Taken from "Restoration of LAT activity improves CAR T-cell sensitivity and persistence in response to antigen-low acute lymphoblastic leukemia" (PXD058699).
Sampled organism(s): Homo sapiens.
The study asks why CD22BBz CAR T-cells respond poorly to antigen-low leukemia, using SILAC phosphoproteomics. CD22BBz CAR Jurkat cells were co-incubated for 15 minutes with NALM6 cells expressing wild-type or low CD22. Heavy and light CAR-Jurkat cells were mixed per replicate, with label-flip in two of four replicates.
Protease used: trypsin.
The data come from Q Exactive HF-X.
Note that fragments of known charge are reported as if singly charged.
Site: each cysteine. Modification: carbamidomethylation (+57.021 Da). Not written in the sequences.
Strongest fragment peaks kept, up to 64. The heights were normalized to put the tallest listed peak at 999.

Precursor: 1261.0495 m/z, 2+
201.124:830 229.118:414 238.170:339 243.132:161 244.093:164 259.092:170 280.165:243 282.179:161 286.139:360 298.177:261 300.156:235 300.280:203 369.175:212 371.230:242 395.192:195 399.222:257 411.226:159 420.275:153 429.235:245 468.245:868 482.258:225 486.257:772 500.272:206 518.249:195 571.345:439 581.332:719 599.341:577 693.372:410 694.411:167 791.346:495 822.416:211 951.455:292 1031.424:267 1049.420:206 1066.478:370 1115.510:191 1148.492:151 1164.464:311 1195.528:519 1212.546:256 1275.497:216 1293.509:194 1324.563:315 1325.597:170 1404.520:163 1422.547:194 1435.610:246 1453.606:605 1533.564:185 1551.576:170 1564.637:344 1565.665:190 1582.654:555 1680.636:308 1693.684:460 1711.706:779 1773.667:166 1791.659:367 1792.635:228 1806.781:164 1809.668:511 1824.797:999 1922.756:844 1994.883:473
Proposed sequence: SIVEGIIEEEEEDEEGSES(ph)ISK(+4) (90%); else SIVEGIIEEEEEDEEGSESIS(ph)K(+4) (10%)
Localization is not certain.
PTMs: phosphorylation on S19 and a SILAC label on K22
Calculated monoisotopic mass: 2520.0830 Da
Bonds covered: 14 of 21
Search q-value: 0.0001
Taxon: Homo sapiens
Order not shown by the fragments: S1-I2, V3-E4, G16-E18, S19-I20, S21-K22
Annotation (best match): y2 238.170, y4 518.249, y7 791.346, y9 1049.420, y10 1164.464, y11 1293.509, y12 1422.547, y13 1551.576, y14 1680.636, y15 1809.668, y16 1922.756, b2 201.124, b4 429.235, b5 486.257, b6 599.341, y4-H3PO4 420.275, y7-H3PO4 693.372, y8-H3PO4 822.416, y9-H3PO4 951.455, y9-H2O 1031.424, y10-H3PO4 1066.478, y11-H3PO4 1195.528, y11-H2O 1275.497, y12-H3PO4 1324.563, y12-H2O 1404.520, y13-H3PO4 1453.606, y13-H2O 1533.564, y14-H3PO4 1582.654, y15-H3PO4 1711.706, y15-H2O 1791.659, y15-NH3 1792.635, y16-H3PO4 1824.797, y18-H3PO4 1994.883, b3-H2O 282.179, b4-H2O 411.226, b5-H2O 468.245, b6-H2O 581.332, b7-H2O 694.411, a6 571.345, int. VE 229.118, int. IE 243.132, int. EE 259.092, int. VEG 286.139, int. EGI 300.156, int. IVEG 399.222